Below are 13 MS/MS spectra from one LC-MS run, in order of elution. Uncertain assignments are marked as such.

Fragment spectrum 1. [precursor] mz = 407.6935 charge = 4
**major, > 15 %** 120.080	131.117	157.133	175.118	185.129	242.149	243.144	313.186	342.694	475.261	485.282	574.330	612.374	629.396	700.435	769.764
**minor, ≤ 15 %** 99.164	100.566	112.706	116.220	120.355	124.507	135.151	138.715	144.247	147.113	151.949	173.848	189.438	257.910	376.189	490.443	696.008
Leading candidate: none found

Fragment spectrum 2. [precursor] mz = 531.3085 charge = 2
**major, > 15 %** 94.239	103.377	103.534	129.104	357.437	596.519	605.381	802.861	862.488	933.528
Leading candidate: KAQEAFLVR
Conf.: probable
Runners-up: none close
Share of listed intensity explained: 34%; Organism: Arabidopsis thaliana
Marked peaks: 933.53 is y8 | 862.49 is y7 | 605.38 is y5

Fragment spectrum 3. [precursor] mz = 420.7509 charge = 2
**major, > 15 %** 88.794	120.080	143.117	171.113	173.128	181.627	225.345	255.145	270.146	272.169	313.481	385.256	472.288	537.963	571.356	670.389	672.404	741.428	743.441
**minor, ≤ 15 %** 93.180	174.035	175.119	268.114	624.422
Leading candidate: unidentified

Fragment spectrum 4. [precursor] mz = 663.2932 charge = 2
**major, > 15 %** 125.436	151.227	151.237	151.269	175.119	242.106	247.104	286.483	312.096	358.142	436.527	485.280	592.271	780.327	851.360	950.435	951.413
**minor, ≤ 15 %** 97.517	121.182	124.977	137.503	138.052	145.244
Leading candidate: no peptide assigned

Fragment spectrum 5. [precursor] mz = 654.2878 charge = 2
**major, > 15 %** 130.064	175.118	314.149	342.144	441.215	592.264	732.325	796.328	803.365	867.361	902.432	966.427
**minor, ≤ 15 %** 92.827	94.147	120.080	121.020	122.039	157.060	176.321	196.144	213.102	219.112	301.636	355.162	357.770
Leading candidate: no peptide assigned

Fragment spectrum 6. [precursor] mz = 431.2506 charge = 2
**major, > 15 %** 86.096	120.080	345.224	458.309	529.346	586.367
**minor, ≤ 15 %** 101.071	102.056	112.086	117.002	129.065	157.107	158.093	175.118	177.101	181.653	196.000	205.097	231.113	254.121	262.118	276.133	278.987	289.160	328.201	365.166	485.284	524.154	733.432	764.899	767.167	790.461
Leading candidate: AGFGALGIR
Conf.: probable
Runners-up: none close
Share of listed intensity explained: 87%
Marked peaks: 120.08 is imm. F | 586.37 is y6 | 86.10 is imm. L/I | 345.22 is y3 | 458.31 is y4 | 529.35 is y5 | 177.10 is internal GF-CO | 175.12 is y1 | 205.10 is internal GF | 733.43 is y7 | 790.46 is y8 | 276.13 is b3 | 101.07 is a2 | 328.20 is y3-NH3 | 129.07 is b2 | 112.09 is imm. R-NH3 | 158.09 is y1-NH3 | 262.12 is internal GFG | 157.11 is y1-H2O

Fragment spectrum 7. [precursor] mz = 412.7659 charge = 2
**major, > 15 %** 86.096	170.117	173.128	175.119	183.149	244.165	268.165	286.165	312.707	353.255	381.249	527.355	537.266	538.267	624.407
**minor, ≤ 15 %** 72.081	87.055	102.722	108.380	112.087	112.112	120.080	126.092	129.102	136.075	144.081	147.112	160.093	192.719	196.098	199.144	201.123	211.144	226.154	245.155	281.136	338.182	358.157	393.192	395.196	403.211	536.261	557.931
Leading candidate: no confident match

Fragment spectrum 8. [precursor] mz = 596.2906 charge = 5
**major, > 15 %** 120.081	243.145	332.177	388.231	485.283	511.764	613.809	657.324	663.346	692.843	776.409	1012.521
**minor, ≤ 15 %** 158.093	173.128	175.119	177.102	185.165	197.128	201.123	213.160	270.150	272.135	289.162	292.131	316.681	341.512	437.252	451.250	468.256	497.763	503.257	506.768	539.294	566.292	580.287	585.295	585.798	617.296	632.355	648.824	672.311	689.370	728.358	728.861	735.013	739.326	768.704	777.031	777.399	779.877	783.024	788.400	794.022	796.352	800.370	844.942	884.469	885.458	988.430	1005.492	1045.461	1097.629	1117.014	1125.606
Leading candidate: unidentified

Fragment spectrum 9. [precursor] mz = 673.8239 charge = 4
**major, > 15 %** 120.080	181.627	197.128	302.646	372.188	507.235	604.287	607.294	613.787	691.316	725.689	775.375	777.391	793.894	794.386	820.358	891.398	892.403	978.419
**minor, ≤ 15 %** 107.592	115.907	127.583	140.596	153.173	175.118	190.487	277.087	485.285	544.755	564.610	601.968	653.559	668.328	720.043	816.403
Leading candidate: [Gln->pyro-Glu]-QLFM[Oxidation]ELLHQRPGHQSAESPSMNR
Conf.: likely
Runners-up: [Gln->pyro-Glu]-QLFMELLHQRP[Oxidation]GHQSAESPSMNR [unlikely]
The doubt is over which residue is modified.
Marked peaks under the best match: 604.29 is y5 | 120.08 is imm. F | 507.24 is y4 | 691.32 is y6 | 302.65 is y5++ | 372.19 is b3 | 820.36 is y7 | 793.89 is b13++ | 978.42 is y9 | 197.13 is a2 | 891.40 is y8 | 277.09 is internal M[Oxidation]E | 175.12 is y1

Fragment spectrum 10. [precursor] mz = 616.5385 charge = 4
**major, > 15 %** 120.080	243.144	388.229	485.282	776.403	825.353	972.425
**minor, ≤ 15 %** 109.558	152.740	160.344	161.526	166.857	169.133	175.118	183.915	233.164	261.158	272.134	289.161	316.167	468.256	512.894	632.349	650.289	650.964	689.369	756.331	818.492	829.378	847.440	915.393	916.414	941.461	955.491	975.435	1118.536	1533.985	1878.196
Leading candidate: not identified

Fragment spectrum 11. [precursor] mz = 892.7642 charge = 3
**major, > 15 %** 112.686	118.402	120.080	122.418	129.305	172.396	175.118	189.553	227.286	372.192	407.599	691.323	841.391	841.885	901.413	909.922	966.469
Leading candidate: [Gln->pyro-Glu]-QLFMELLHQRPGHQSAESPSMNR
Conf.: probable
Runners-up: none close
Share of listed intensity explained: 69%
Marked peaks: 909.92 is y16++ | 372.19 is b3 | 841.89 is y15++ isotope | 120.08 is imm. F | 966.47 is y17++ | 691.32 is y6 | 841.39 is y15++ | 901.41 is y16-NH3++ | 175.12 is y1

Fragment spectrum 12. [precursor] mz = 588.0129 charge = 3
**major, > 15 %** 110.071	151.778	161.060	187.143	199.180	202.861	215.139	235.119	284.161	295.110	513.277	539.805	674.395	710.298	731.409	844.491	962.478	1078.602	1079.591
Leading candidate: LSTLLGVPHIATGDLVR
Conf.: probable
Runners-up: none close
Share of listed intensity explained: 66%
Marked peaks: 539.81 is y10++ | 187.14 is internal TL-CO | 1078.60 is y10 | 731.41 is y7 | 235.12 is internal PH | 284.16 is b3-H2O | 674.40 is y13++ | 844.49 is y8 | 215.14 is internal TL | 110.07 is imm. H

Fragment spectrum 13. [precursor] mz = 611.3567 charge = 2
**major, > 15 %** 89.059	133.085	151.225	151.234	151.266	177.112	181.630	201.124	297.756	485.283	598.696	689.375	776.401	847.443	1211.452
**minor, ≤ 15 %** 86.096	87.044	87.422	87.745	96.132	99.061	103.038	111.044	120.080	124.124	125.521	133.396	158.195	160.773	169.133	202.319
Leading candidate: no confident match

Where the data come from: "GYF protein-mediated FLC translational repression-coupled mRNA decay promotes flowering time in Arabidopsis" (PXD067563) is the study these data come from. Taxon: Arabidopsis thaliana. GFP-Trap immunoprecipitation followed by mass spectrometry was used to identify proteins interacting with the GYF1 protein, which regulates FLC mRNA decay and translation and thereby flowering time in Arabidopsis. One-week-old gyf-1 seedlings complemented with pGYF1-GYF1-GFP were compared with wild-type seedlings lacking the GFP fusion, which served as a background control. The digesting enzyme was trypsin. Instrument = Orbitrap Eclipse; fragmentation = HCD.